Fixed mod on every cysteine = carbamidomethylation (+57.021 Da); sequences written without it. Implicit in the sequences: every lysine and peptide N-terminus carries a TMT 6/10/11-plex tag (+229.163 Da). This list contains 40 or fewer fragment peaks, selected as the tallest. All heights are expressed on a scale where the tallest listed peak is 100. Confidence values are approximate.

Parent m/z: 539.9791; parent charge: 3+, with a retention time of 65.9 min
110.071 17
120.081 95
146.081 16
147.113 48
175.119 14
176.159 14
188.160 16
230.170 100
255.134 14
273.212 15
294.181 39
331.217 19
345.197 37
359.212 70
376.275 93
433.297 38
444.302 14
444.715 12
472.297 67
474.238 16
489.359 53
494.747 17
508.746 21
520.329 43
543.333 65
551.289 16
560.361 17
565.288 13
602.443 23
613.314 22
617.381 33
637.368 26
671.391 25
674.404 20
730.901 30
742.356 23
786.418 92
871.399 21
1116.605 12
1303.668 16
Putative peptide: DEREEQLIK
Estimated confidence: near certain
Also possible: nothing close
Monoisotopic mass: 1616.9139 Da
Mass error: +1.0 ppm
Cleavages seen: 6 of 8
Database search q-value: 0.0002
Stretches of unproven order: R3-E5
Assignments:
110.071 17 none
120.081 95 none
146.081 16 none
147.113 48 none
175.119 14 none
176.159 14 none
188.160 16 none
230.170 100 intact tag
255.134 14 none
273.212 15 none
294.181 39 none
331.217 19 none
345.197 37 b1
359.212 70 none
376.275 93 y1
433.297 38 none
444.302 14 none
444.715 12 b5^2
472.297 67 none
474.238 16 b2
489.359 53 y2
494.747 17 none
508.746 21 b6^2
520.329 43 none
543.333 65 none
551.289 16 none
560.361 17 none
565.288 13 b7^2
602.443 23 y3
613.314 22 b3-NH3
617.381 33 none
637.368 26 y8^2
671.391 25 none
674.404 20 none
730.901 30 none
742.356 23 b4-NH3
786.418 92 none
871.399 21 b5-NH3
1116.605 12 none
1303.668 16 none

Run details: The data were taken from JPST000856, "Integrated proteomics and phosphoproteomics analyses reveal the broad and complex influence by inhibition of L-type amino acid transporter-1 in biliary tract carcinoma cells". The sample derives from Homo sapiens. Sample conditions: strain: KKU-100; material: biliary tract cancer cells; extract: whole proteome. enzyme=trypsin. The mass spectrometer used for acquisition was Q Exactive.